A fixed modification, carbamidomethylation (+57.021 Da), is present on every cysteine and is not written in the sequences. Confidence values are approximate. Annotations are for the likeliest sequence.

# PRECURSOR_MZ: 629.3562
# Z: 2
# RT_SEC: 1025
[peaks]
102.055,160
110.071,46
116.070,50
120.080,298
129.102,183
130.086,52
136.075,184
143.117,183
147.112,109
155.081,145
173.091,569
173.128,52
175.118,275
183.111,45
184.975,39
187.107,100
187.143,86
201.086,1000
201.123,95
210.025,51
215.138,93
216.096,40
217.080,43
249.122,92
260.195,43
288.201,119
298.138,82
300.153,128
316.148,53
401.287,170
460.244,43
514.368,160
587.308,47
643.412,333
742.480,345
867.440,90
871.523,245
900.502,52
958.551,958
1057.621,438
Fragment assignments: {"175.12": "y1", "288.20": "y2", "401.29": "y3", "514.37": "y4", "643.41": "y5", "742.48": "y6", "871.52": "y7", "958.55": "y8", "1057.62": "y9", "201.09": "b2", "300.15": "b3", "173.09": "a2", "187.11": "int. VS", "217.08": "int. SE", "298.14": "int. EVS-H2O", "316.15": "int. EVS", "102.06": "E immonium"}
Assignment: AEVSEVELLLR - 0.99
Modifications: none
Elemental formula: C55H96N14O19
Theoretical neutral mass: 1256.6976 Da
Mass error: +0.2 ppm
Bond coverage: 9 of 10
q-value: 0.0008
Protein's organism: Dictyostelium discoideum
Observed mass: 1256.698 Da
Order taken from the database: A1-E2

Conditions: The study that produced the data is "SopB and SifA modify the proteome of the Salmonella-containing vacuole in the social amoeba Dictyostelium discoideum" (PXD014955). Species in the dataset: Dictyostelium discoideum and Salmonella enterica subsp. enterica serovar Typhimurium str. 14028S. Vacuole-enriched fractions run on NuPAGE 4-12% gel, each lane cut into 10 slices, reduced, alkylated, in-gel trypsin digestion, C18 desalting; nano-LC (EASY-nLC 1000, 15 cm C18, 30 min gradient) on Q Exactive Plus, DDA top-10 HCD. Recorded for this sample: fraction: gel slice 5. enzyme=trypsin. For these spectra the fragmentation method was HCD.